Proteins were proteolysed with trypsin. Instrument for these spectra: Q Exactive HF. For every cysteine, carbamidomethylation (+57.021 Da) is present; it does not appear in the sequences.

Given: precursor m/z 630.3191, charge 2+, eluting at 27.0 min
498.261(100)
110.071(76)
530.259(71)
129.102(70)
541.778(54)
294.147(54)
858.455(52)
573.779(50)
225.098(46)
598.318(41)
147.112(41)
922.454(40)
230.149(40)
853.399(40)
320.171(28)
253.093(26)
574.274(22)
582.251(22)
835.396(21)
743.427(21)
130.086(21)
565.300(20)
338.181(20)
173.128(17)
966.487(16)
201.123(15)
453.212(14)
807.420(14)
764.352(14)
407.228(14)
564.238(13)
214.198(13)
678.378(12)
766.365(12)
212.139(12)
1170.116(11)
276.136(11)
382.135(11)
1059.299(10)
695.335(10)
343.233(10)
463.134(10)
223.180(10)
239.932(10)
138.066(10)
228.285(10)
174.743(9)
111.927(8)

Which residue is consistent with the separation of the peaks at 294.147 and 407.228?
The gap comes to 113.081. The residue that fits is leucine or isoleucine (L/I), residue mass 113.084.

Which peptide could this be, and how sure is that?
ISHDELSALM[Oxidation]K
Match probability: 0.99
Other contenders: none in contention

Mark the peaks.
147.112 is y1, 294.147 is y2, 407.228 is y3, 565.300 is y5, 678.378 is y6, 807.420 is y7, 922.454 is y8, 530.259 is y9++, 573.779 is y10++, 201.123 is b2, 338.181 is b3, 453.212 is b4, 582.251 is b5, 695.335 is b6, 853.399 is b8, 966.487 is b9, 129.102 is y1-H2O, 130.086 is y1-NH3, 230.149 is y2-CH4SO, 276.136 is y2-H2O, 343.233 is y3-CH4SO, 743.427 is y7-CH4SO, 858.455 is y8-CH4SO, 498.261 is y9-CH4SO++, 541.778 is y10-CH4SO++, 320.171 is b3-H2O, 564.238 is b5-H2O, 764.352 is b7-H2O, 835.396 is b8-H2O, 173.128 is a2, 598.318 is precursor-CH4SO++, 225.098 is internal SH, 253.093 is internal HD, 382.135 is internal HDE, 110.071 is imm. H

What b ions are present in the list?
b2, b3, b4, b5, b6, b8 and b9.

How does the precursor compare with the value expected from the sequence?
theoretical_mz=630.3186; error=+0.7 ppm.